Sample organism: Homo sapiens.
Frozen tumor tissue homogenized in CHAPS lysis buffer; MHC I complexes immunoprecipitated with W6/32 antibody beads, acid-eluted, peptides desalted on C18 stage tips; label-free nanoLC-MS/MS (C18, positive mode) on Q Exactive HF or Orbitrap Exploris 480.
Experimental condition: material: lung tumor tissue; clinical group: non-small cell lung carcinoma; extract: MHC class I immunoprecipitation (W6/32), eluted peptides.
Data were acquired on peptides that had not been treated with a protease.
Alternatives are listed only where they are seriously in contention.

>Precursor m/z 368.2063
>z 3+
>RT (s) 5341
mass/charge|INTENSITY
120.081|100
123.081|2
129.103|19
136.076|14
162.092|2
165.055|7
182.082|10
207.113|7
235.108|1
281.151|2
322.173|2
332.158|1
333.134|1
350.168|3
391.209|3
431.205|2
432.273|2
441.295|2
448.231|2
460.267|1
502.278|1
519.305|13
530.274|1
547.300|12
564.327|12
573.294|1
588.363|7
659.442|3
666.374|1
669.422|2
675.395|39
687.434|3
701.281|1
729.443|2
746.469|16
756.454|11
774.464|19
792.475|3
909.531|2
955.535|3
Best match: FSFRGVKVY (98%)
Modified residues: none
Calculated mass: 1101.5971 Da
Precursor error: -0.0 ppm
Cleavages seen: 4 of 8
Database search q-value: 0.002
Source protein: Furin (FURIN, P09958)
Residues: 742-750
Protein's organism: Homo sapiens
Assigned peaks:
immonium F: 120.081
immonium Y: 136.076
y1+: 182.082
a2+: 207.113
b2+: 235.108
y2+: 281.151
int(SFR): 391.209
int(RGVK): 441.295
int(SFRG): 448.231
int(FRGV): 460.267
y8+: 955.535